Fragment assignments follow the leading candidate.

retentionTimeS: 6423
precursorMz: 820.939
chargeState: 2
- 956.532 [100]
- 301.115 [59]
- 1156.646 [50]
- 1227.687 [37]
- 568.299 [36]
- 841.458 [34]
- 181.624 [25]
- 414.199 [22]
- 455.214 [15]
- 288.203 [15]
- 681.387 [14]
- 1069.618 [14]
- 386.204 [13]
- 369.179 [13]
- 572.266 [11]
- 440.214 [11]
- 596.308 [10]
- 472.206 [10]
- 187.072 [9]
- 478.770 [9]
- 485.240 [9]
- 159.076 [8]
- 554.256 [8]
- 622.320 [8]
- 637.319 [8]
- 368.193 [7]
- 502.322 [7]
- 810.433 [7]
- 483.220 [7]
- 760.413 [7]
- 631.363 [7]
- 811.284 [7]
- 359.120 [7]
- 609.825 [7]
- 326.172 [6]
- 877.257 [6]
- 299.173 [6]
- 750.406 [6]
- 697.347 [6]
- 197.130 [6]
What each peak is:
y4: 502.32
y5 +E: 631.36
y6 +E: 760.41
y8 +PV: 956.53
y8^2: 478.77
y9 +I: 1069.62
y10 +S: 1156.65
y11 +A: 1227.69
b2 +DA: 187.07
b3 +N: 301.12
b4 +L: 414.20
b5 +A: 485.24
b6 +S: 572.27
y7-18: 841.46
b6-18: 554.26
a2: 159.08
a4: 386.20
PV internal: 197.13
ANL internal: 299.17
PVE internal: 326.17
PVEE internal: 455.21
PVEEL internal: 568.30
PVEELI internal: 681.39
Proposed sequence: DANLASIPVEELIEK
Certainty: near certain
Intensity explained: 75%; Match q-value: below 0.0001; Precursor neutral mass: 1639.863 Da; Order not shown by the fragments: D1-A2, P8-V9, L12-K15

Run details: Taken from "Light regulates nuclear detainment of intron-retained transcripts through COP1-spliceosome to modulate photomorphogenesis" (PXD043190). The sample under study is from Arabidopsis thaliana. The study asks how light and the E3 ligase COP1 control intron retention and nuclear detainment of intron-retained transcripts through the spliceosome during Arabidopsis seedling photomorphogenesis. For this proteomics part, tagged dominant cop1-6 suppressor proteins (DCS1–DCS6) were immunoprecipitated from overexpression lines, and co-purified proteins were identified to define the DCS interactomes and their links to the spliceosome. Experimental condition: genotype: DCS1 overexpression (YFP tag); treatment: immunoprecipitation bait DCS1 (YFP tag). Cleavage enzyme: trypsin. Peptides were fragmented with HCD and the spectra were recorded on Orbitrap Fusion.